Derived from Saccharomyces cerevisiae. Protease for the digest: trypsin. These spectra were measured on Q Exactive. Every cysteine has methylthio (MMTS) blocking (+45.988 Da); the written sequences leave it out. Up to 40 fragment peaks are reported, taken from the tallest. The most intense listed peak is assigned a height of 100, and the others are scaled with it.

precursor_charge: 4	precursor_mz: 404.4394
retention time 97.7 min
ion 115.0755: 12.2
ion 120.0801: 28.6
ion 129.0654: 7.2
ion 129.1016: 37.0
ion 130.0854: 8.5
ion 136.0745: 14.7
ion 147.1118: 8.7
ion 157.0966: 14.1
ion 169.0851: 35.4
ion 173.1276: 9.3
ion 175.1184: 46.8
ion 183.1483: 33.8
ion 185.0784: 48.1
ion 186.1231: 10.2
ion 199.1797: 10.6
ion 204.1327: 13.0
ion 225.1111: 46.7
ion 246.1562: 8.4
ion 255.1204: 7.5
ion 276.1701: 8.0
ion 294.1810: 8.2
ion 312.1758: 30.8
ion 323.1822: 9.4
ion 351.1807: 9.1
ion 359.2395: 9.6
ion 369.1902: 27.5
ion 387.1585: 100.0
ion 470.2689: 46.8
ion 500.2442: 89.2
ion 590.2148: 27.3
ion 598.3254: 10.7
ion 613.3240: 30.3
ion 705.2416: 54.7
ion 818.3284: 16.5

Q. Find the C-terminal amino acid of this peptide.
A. Arginine, written R.

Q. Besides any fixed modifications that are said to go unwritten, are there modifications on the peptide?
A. Modifications to report: none.

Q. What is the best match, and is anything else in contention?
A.
#1 RDDILSPIDCEHR | very high

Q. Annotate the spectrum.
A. y(1) 175.1184; b(3)-H2O(2+) 185.0784; y(2) 312.1758; b(3) 387.1585; b(4) 500.2442; y(4) 590.2148; b(5) 613.3240; y(5) 705.2416; y(6) 818.3284

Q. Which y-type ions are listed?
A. y1, y2, y4, y5 and y6.

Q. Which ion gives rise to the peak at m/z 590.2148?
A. m/z 590.2148 = y(4); the last 4 residues (CEHR), charge 1+.

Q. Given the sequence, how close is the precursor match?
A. Theory gives m/z 404.4395; the error is then -0.3 ppm.